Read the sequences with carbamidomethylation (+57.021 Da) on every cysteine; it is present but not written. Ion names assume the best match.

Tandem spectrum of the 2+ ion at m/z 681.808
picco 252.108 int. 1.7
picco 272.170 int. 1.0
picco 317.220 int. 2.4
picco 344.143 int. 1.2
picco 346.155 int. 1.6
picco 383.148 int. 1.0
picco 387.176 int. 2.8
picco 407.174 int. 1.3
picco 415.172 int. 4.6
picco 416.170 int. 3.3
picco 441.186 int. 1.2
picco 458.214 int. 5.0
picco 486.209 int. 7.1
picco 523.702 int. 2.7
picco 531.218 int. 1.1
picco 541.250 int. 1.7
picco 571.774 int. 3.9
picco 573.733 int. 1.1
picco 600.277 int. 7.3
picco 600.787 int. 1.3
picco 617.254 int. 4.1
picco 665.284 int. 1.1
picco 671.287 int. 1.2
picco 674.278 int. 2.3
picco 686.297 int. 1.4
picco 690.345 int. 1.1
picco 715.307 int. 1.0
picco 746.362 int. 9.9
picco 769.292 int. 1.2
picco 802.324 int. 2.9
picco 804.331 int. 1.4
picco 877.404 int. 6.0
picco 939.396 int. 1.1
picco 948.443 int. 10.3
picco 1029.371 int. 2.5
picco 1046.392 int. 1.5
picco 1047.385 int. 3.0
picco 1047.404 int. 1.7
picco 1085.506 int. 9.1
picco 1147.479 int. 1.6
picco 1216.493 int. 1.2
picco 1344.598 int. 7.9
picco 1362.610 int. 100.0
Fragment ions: 317.220 is y3; 746.362 is y7; 877.404 is y8; 948.443 is y9; 1085.506 is y10; 571.774 is y11^2; 600.277 is y12^2; 415.172 is b4; 486.209 is b5; 617.254 is b6; 674.278 is b7; 802.324 is b8; 1046.392 is b10; 523.702 is b10^2; 1216.493 is b12; 1029.371 is b10-NH3; 387.176 is a4; 458.214 is a5; 1362.610 is precursor; 252.108 is int. GGH; 344.143 is int. EDV; 1047.404 is b10 M+1
Leading candidate: YGGHAMGQEDVAK (confident)
Modifications: none; Molecular formula: C57H87N17O20S; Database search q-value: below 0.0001; Observed mass: 1361.601 Da

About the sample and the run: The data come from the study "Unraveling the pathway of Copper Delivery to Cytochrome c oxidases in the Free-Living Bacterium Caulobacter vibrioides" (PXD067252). The sample derives from Caulobacter vibrioides NA1000. Sample conditions: strain: NA1000; material: whole cells. The peptides come from proteins digested with trypsin. The spectra were recorded on timsTOF Pro.